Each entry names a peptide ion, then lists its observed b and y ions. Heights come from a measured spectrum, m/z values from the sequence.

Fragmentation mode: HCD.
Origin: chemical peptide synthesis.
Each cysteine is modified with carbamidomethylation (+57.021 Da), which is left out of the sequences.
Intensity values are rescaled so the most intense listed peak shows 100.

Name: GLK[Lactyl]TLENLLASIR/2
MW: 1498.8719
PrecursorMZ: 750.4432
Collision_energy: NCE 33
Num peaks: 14
171.113 9 b2
175.119 16 y1
288.203 5 y2
371.229 28 b3
375.235 18 y3
446.272 26 y4
472.277 7 b4
559.356 20 y5
672.440 11 y6
786.483 28 y7
915.526 59 y8
1028.610 51 y9
1129.658 100 y10
1329.774 10 y11

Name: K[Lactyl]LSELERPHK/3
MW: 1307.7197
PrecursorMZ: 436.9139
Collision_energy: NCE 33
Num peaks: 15
147.113 100 y1
201.123 30 b3^2
284.172 11 y2
314.207 26 b2
381.224 22 y3
390.230 16 y6^2
401.239 16 b3
454.751 13 y7^2
498.267 72 y8^2
537.326 13 y4
554.809 27 y9^2
666.368 25 y5
779.452 44 y6
908.495 26 y7
995.527 23 y8

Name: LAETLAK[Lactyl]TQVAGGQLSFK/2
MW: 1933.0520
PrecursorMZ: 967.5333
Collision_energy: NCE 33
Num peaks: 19
147.113 21 y1
185.128 56 b2
294.181 26 y2
314.171 22 b3
381.213 48 y3
415.219 31 b4
494.297 26 y4
528.303 10 b5
599.340 15 b6
622.356 12 y5
679.377 24 y6
736.399 74 y7
807.436 100 y8
906.504 38 y9
1028.562 9 b9
1034.563 14 y10
1135.611 71 y11
1335.727 31 y12
1406.764 25 y13

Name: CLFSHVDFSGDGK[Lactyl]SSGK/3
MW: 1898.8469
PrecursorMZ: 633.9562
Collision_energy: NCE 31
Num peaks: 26
146.087 3 y3^2
147.113 100 y1
204.134 12 y2
291.166 6 y3
372.679 9 b6^2
378.198 15 y4
404.196 9 y8^2
447.712 4 y9^2
575.753 6 b10^2
578.314 6 y5
578.759 6 y11^2
628.294 11 y12^2
635.336 53 y6
696.823 4 y13^2
740.339 10 y14^2
744.350 11 b6
750.363 18 y7
761.835 5 b13^2
807.384 35 y8
813.873 22 y15^2
870.415 11 y16^2
894.416 28 y9
1006.445 4 b8
1041.485 23 y10
1150.499 1 b10
1156.512 29 y11